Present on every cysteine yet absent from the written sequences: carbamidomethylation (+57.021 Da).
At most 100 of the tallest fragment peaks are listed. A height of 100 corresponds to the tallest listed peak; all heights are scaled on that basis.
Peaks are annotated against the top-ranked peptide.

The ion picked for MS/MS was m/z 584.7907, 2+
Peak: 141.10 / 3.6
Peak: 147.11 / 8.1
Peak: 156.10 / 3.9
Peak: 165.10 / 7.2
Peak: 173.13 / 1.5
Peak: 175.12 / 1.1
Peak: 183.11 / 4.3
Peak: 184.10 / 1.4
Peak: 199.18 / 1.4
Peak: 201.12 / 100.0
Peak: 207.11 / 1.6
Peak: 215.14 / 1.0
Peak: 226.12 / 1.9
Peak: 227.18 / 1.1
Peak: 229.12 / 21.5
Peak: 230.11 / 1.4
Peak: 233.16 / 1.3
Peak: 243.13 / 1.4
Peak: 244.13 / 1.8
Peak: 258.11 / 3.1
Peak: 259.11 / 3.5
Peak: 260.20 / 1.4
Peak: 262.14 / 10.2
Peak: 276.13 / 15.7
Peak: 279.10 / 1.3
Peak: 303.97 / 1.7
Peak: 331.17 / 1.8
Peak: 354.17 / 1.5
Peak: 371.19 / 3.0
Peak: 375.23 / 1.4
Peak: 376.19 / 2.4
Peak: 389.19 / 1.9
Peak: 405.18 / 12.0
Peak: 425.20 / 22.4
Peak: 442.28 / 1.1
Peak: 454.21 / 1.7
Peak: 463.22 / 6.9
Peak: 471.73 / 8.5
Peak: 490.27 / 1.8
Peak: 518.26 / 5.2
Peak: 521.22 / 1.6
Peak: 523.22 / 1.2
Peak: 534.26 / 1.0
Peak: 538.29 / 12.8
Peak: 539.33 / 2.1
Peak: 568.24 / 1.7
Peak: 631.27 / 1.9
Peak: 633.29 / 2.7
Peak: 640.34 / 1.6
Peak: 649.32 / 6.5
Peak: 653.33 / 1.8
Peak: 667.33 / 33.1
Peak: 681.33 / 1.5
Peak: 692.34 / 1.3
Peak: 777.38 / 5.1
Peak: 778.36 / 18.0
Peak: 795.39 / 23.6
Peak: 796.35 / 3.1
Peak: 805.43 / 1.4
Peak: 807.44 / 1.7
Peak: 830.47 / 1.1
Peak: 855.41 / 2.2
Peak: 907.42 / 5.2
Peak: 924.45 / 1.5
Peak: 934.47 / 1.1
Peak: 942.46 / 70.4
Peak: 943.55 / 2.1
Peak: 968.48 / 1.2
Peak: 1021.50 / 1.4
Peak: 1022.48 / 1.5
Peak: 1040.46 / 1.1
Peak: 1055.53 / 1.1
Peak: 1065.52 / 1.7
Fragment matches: 147.11 is y1 +K, 375.23 is y3 +VE, 692.34 is y5 +WM, 805.43 is y6 +L, 934.47 is y7 +E, 1021.50 is y8 +S, 1022.48 is b8, 207.11 is a2
Candidate: FSELWMVEK
Reliability: 90%
Could also be: none close
Elemental formula: C55H81N11O15S
Calculated monoisotopic mass: 1167.5634 Da
Mass error: +2.9 ppm
Cleavages seen: 6 of 8
Apparently also in the isolation window: DIFQEIYDK [z=2] - 229.12 is b2, 262.14 is y2, 376.19 is b3, 425.20 is y3, 538.29 is y4, 633.29 is b5, 667.33 is y5, 795.39 is y6, 942.46 is y7

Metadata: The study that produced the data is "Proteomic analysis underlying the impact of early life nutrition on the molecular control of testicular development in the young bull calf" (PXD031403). Material from Bos taurus was analysed. Digested with trypsin. Acquired on Q Exactive with HCD.